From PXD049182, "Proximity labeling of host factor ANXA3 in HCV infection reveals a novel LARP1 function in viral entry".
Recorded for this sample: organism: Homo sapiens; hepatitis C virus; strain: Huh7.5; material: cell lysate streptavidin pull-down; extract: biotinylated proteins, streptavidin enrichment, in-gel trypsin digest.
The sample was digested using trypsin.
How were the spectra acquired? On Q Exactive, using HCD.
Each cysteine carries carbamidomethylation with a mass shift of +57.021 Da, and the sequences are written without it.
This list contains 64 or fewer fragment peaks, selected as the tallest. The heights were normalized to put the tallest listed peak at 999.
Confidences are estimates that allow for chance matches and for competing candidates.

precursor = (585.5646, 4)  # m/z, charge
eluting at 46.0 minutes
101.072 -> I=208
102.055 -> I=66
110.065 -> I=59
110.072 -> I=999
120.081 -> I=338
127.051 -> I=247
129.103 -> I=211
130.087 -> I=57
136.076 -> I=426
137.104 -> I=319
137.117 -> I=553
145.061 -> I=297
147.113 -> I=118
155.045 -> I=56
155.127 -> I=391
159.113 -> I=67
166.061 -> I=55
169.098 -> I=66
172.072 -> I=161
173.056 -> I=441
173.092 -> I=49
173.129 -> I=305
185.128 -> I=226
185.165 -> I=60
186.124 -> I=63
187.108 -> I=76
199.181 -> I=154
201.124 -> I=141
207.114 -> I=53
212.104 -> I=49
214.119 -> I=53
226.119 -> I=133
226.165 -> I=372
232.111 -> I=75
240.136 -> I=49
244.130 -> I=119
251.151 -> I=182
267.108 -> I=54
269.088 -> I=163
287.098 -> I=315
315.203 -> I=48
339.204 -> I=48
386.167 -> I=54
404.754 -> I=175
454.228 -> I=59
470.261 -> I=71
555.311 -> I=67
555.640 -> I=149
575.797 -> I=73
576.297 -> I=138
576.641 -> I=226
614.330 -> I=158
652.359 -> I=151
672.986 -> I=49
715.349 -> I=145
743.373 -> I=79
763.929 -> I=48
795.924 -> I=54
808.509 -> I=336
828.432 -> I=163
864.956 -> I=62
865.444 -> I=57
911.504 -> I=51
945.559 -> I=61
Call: DGNVLLHEM[Oxidation]QIQHPTASLIAK[Label:13C(6)15N(2)] (firm, 99%)
Mods: oxidation on M9 and a heavy SILAC label on K21
Molecular formula: C95[13C]6H167N27[15N]2O32S
Calculated monoisotopic mass: 2338.2195 Da
Precursor mass error: +4.2 ppm
Bond coverage: 10 of 20
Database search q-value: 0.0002
Source protein: T-complex protein 1 subunit zeta (CCT6A, P40227)
Residues: 59-79
Neutral mass: 2338.229 Da
Interpreted peaks:
- 155.127: y1
- 226.165: y2
- 808.509: y8
- 404.754: y8^2+
- 945.559: y9
- 795.924: y14^2+
- 576.641: y15^3+
- 614.330: y16^3+
- 173.056: b2
- 287.098: b3
- 386.167: b4
- 137.117: y1-18
- 763.929: y14-64^2+
- 155.045: b2-18
- 269.088: b3-18
- 145.061: a2
- 470.261: internal-PTASL
- 101.072: Q immonium
- 102.055: E immonium
- 110.072: H immonium